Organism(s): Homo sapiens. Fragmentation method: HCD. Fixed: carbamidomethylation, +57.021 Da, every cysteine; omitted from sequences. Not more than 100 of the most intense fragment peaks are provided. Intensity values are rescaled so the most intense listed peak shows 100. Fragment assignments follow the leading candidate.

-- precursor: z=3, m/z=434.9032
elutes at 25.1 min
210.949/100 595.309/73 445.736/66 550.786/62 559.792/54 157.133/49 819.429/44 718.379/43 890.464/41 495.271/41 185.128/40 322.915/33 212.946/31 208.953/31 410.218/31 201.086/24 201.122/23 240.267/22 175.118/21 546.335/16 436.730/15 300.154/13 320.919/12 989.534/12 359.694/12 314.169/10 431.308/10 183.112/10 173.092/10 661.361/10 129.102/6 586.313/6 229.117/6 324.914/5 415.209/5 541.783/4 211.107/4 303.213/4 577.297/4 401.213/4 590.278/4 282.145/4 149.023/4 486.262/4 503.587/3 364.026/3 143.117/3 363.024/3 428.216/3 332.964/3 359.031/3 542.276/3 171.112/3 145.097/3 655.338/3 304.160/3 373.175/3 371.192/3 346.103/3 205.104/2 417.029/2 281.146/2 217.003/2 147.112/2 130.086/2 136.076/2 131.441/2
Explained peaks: [(175.118, "y1"), (303.213, "y2"), (431.308, "y3"), (546.335, "y4"), (661.361, "y5"), (718.379, "y6"), (359.694, "y6++"), (819.429, "y7"), (410.218, "y7++"), (890.464, "y8"), (445.736, "y8++"), (989.534, "y9"), (495.271, "y9++"), (559.792, "y10++"), (595.309, "y11++"), (185.128, "b2"), (314.169, "b3"), (401.213, "y7-H2O++"), (436.730, "y8-H2O++"), (486.262, "y9-H2O++"), (550.786, "y10-H2O++"), (157.133, "a2"), (143.117, "int(VA-CO)"), (145.097, "int(AT-CO)"), (171.112, "int(VA)"), (173.092, "int(AT)"), (201.086, "int(AE)"), (201.122, "int(EV-CO)"), (211.107, "int(EV-H2O)"), (229.117, "int(EV)"), (282.145, "int(AEV-H2O)"), (300.154, "int(AEV)"), (371.192, "int(AEVA)")]
Likeliest peptide: LAEVATGDDKKR
Confidence: 0.99
Elemental formula: C54H95N17O20
Error: -4.7 ppm
Intensity explained: 70%
Bond coverage: 11 of 11
Source protein: 14-3-3 protein sigma (SFN, P31947)
Species: Homo sapiens